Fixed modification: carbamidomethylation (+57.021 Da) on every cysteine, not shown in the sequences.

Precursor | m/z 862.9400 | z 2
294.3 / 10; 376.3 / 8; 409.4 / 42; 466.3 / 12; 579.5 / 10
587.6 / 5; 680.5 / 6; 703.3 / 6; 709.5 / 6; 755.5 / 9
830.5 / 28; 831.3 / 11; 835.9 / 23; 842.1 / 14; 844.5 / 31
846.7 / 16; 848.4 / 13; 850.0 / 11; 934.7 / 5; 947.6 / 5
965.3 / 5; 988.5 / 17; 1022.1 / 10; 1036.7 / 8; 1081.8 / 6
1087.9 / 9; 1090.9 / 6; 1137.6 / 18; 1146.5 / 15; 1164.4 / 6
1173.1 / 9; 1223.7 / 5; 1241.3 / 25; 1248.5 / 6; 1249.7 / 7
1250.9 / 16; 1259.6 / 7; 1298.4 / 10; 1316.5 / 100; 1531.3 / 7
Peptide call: [Delta:H(2)C(2)]-EGYVLTAVEGTIGDFK
ID confidence: very likely
Competing matches: none found
Theoretical neutral mass: 1723.8669 Da
Precursor error: -0.8 ppm
Matched intensity: 51%
Bond coverage: 10 of 15
Precursor neutral mass: 1723.865 Da
Interpreted peaks: y2 (294.3), y3 (409.4), y4 (466.3), y5 (579.5), y6 (680.5), y10 (1036.7), y11 (1137.6), y12 (1250.9), b3 (376.3), b9 (988.5), b11 (1146.5), b12 (1259.6), b13 (1316.5), y8-H2O (848.4), y9-H2O (947.6)

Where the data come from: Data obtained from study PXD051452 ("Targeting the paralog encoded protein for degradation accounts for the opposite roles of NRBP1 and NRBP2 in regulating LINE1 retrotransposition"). The sample material stems from Homo sapiens. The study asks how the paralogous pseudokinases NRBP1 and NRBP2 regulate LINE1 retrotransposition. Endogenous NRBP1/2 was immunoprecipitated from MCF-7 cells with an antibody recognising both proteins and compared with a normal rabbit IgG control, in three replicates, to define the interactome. Conditions of this sample: strain: MCF-7; material: cells; extract: immunoprecipitate, in-gel trypsin digest. Protease used: trypsin. Fragment m/z values are accurate only to about 0.5.